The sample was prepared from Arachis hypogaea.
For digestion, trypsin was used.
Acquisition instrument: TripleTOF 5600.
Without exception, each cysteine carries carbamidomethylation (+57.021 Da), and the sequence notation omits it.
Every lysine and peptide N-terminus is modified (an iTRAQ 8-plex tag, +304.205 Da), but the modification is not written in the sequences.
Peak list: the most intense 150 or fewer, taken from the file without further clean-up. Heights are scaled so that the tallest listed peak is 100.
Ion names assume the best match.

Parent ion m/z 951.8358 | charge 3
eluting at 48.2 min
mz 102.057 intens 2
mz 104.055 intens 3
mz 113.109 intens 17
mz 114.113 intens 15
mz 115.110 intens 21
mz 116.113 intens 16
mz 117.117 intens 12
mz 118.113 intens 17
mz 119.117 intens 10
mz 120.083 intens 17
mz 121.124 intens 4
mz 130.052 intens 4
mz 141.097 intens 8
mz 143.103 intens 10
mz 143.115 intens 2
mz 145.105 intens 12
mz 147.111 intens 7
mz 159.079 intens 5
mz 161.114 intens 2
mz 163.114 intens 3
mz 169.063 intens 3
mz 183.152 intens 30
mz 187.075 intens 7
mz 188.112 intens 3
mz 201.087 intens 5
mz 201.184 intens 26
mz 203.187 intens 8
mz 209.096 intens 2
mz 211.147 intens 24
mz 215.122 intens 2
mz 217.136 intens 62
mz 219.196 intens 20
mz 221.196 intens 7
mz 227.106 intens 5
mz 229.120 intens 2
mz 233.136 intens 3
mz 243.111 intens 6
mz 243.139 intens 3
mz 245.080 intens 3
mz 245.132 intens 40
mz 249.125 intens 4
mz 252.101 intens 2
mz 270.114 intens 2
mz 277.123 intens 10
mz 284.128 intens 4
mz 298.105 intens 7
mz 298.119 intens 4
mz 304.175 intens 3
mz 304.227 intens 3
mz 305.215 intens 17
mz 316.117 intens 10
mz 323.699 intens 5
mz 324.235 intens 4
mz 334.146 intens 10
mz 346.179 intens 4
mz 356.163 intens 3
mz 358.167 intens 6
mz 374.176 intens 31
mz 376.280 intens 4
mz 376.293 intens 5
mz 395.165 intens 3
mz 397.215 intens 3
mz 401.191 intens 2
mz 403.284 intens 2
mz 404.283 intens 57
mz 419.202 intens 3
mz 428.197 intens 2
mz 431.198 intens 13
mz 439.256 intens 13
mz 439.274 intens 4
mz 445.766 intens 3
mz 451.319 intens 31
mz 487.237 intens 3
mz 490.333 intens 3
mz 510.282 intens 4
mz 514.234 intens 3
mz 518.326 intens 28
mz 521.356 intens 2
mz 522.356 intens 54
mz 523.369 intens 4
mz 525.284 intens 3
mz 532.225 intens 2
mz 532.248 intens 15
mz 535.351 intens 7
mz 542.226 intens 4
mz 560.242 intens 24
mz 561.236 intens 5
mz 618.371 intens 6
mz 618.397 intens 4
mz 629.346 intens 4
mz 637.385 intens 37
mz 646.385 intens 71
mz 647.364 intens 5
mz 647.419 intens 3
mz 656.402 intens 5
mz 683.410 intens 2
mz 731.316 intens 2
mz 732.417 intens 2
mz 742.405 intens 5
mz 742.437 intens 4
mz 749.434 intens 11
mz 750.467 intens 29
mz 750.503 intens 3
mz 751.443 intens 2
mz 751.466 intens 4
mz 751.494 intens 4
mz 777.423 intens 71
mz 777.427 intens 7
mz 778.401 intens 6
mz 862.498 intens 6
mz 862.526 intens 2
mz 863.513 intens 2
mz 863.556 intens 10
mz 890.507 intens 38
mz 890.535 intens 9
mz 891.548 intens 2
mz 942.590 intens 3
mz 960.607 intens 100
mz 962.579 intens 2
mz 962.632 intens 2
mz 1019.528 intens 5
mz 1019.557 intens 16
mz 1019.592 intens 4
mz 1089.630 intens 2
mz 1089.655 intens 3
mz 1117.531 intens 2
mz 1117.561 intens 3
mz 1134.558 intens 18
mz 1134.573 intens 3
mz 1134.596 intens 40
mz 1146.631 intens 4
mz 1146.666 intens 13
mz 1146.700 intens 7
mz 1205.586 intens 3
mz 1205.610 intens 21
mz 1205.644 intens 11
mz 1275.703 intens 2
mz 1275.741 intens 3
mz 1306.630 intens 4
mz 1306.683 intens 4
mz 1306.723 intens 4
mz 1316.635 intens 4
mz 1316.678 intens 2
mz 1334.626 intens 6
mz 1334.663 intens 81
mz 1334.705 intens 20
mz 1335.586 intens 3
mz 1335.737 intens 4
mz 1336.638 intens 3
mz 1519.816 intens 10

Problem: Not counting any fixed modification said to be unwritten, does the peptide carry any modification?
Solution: Nope.

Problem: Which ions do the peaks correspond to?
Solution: 102.057: imm. E, 104.055: imm. M, 113.109: tag reporter, 114.113: tag reporter, 115.110: tag reporter, 116.113: tag reporter, 117.117: tag reporter, 118.113: tag reporter, 119.117: tag reporter, 201.087: int. AE, 217.136: int. MI-CO, 229.120: int. LD, 243.111: int. NQ, 245.132: int. MI, 298.105: int. EDA-H2O, 305.215: intact tag, 316.117: int. EDA, 356.163: int. MIE-H2O, 374.176: int. MIE, 376.280: a1, 404.283: b1, 439.256: int. PLLD, 451.319: y1, 487.237: int. NQMI, 490.333: a2, 518.326: b2, 522.356: y2, 618.397: a3, 629.346: b3-NH3, 637.385: y3, 646.385: b3, 749.434: a4, 750.467: y4, 751.466: y4 13C, 777.423: b4, 863.556: y5, 890.507: b5, 942.590: y6-H2O, 960.607: y6, 1019.557: b6, 1089.655: y7, 1117.561: b7-NH3, 1134.573: b7, 1146.666: y8, 1205.610: b8, 1275.703: y9, 1316.635: b9-H2O, 1334.663: b9, 1519.816: y11

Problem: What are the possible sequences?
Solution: VNQMIEDAEPFEGEPLLDAK 99%

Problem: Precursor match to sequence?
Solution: Against the calculated m/z of 951.8315, the error is +4.5 ppm.

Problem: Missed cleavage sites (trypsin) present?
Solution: Missed cleavages: none.

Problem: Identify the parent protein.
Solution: Elongation factor 1-gamma (Ahy_B08g089274, A0A444XX41), residues 423 to 442; the same sequence is also encoded elsewhere (other genes: 1).